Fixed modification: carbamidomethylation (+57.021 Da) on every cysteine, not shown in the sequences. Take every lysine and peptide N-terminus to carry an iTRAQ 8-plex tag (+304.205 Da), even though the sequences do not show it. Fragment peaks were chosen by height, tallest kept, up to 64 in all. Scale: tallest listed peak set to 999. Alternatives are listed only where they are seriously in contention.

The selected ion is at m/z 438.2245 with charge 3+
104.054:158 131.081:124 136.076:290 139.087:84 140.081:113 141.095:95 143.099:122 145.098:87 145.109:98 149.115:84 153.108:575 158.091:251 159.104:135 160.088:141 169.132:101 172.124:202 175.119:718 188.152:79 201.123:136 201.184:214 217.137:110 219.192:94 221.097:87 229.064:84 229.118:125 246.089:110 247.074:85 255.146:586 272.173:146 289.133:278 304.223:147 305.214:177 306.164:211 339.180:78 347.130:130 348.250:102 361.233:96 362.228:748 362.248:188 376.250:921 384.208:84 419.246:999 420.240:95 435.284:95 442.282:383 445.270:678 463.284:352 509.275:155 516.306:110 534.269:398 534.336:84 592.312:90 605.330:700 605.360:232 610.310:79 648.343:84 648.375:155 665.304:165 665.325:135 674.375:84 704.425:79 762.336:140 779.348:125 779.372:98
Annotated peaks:
mz,ion
175.12,y(1)
306.16,y(2)
419.25,y(3)
534.27,y(4)
665.30,y(5)
779.35,y(6)
376.25,b(1)
463.28,b(2)
648.38,b(4)
158.09,y(1)-NH3
289.13,y(2)-NH3
762.34,y(6)-NH3
445.27,b(2)-H2O
516.31,b(3)-H2O
348.25,a(1)
435.28,a(2)
201.12,int(DL-CO)
229.12,int(DL)
246.09,int(NM)
247.07,int(MD)
104.05,Imm-M
305.21,tag ion
ID: ASANMDLMR
Match confidence: 99%
Share of listed intensity explained: 47%; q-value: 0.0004; From protein: Cytosol aminopeptidase (LAP3, A0ABI7ZES9); Protein positions: 313-321; Taxon: Felis catus; Precursor neutral mass: 1311.652 Da; Order not fixed by the main ion series: none

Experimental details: The analysed material came from Felis catus. Cleaved with trypsin. The spectra were recorded on TripleTOF 5600.